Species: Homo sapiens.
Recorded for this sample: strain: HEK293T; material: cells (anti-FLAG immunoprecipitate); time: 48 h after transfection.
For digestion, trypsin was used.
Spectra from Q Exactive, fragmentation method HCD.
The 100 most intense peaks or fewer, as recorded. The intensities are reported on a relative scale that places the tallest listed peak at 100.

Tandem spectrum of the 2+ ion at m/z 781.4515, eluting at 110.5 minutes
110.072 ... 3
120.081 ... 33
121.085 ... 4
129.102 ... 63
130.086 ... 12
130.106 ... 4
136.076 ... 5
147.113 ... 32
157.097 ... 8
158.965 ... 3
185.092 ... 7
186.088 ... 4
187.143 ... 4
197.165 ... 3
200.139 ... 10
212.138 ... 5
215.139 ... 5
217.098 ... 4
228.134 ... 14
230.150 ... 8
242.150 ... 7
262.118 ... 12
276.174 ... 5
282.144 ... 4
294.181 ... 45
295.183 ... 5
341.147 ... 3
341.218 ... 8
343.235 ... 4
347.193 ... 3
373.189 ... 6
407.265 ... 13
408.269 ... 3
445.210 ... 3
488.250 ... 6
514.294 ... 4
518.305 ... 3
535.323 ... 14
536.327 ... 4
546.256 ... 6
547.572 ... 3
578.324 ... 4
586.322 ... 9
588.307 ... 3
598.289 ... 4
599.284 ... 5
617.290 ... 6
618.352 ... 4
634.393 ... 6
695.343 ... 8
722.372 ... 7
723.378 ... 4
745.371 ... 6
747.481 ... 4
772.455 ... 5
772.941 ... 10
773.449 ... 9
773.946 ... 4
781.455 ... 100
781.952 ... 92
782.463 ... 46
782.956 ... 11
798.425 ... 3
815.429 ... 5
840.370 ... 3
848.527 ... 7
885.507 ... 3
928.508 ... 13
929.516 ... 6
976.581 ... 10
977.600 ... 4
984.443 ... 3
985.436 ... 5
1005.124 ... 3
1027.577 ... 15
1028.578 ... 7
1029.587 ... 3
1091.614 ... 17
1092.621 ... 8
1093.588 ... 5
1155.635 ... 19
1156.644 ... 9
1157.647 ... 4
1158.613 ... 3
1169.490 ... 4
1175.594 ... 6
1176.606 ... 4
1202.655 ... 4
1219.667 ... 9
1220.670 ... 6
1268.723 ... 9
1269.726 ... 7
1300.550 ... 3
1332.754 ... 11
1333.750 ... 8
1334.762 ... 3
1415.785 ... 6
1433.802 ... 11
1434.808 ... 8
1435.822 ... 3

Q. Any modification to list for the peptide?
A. No, none to report.

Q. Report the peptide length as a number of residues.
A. A total of 13 residues.

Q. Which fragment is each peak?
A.
ion	m/z
y1 +K	147.11
y2 +F	294.18
y3 +I	407.27
y4 +Q	535.32
y5 +V	634.39
y6 +L	747.48
y7 +T	848.53
y8 +Q	976.58
y9 +D	1091.61
y10 +Q	1219.67
y11 +L	1332.75
y12 +T	1433.80
b2 +KT	230.15
b3 +L	343.24
b5 +QD	586.32
b7 +QT	815.43
b8 +L	928.51
b9 +V	1027.58
b9++	514.29
b10 +Q	1155.64
b10++	578.32
b11 +I	1268.72
b12 +F	1415.79
y1-H2O	129.10
y1-NH3	130.09
y4-NH3	518.31
y10-NH3	1202.66
b2-H2O	212.14
prec-H2O++	772.46
prec-NH3++	772.94
prec++	781.46
internal-TL-CO	187.14
internal-VQ-CO	200.14
internal-TL	215.14
internal-VQ	228.13
internal-LQ	242.15
internal-LVQ	341.22
imm F	120.08
imm F iso1	121.09
y1-H2O iso1	130.11
y2 iso1	295.18
y3 iso1	408.27
y4 iso1	536.33
prec-NH3++ iso1	773.45
prec-NH3++ iso2	773.95
prec++ iso1	781.95
b8 iso1	929.52
b9 iso1	1028.58
b9 iso2	1029.59
y9 iso1	1092.62
b10 iso1	1156.64
b10 iso2	1157.65
y10 iso1	1220.67
b11 iso1	1269.73
y11 iso1	1333.75
y11 iso2	1334.76
y12 iso1	1434.81
y12 iso2	1435.82

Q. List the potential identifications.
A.
#1 KTLQDQTLVQIFK (0.99)